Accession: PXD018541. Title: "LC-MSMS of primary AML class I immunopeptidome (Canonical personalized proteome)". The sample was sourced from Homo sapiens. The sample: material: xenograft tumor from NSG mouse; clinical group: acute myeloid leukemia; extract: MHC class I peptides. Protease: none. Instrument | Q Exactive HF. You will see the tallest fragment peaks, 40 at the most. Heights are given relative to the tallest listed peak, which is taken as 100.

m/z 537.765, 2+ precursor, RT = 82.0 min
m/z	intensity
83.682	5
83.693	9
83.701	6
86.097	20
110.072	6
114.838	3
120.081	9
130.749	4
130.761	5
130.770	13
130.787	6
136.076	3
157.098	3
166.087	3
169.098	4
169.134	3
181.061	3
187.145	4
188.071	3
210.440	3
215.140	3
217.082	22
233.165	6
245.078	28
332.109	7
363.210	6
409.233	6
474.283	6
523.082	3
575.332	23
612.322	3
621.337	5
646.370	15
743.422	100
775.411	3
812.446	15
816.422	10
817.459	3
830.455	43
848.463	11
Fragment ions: 474.283 y3, 575.332 y4, 646.370 y5, 743.422 y6, 830.455 y7, 245.078 b2, 332.109 b3, 363.210 y6-H2O++, 812.446 y7-H2O, 217.082 a2, 169.098 PA internal, 612.322 PATWR internal, 86.097 imm. L/I
Proposed sequence: DESPATWRL (99%)
Mods: none; Calculated monoisotopic mass: 1073.5142 Da; Explained intensity: 67%; Measured neutral mass: 1073.515 Da; Residues whose order the peaks leave open: D1-E2, W7-L9